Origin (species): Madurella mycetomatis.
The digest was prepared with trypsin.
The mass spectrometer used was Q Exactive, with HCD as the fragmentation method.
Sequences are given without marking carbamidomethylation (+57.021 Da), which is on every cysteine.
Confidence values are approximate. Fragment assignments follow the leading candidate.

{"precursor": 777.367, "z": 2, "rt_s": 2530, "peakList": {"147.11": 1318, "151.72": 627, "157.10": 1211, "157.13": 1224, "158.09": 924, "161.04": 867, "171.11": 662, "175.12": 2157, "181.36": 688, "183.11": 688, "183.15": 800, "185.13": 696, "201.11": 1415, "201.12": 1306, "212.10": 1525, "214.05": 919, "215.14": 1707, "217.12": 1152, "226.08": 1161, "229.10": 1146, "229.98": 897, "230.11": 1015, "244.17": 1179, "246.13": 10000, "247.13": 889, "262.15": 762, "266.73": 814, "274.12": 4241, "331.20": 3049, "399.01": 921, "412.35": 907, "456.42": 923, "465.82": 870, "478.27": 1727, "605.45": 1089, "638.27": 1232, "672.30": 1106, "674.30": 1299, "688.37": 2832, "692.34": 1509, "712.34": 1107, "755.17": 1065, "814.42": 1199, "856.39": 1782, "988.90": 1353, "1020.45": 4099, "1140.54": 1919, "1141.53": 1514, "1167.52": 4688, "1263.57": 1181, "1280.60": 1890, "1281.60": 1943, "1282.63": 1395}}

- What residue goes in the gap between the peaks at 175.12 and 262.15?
  Peak-to-peak difference 87.03; matches serine (S), residue mass 87.03.

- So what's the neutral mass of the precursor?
  Take the m/z, subtract 1.00728, multiply what remains by 2, and you get 1552.719 Da.

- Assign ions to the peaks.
  y1 = 175.12, y2 = 262.15, y6 = 688.37, y9 = 1020.45, y10 = 1167.52, y11 = 1280.60, b2 = 274.12, y1-NH3 = 158.09, y11-NH3 = 1263.57, a2 = 246.13, y11 iso1 = 1281.60

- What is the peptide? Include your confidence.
  CIIFGCDGQQISR (0.99)

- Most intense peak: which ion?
  The signal at m/z 246.13 is annotated a2: the first 2 residues (CI), charge 1+, minus CO.

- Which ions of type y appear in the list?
  y1, y2, y6, y9, y10 and y11.

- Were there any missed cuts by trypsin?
  No site was missed.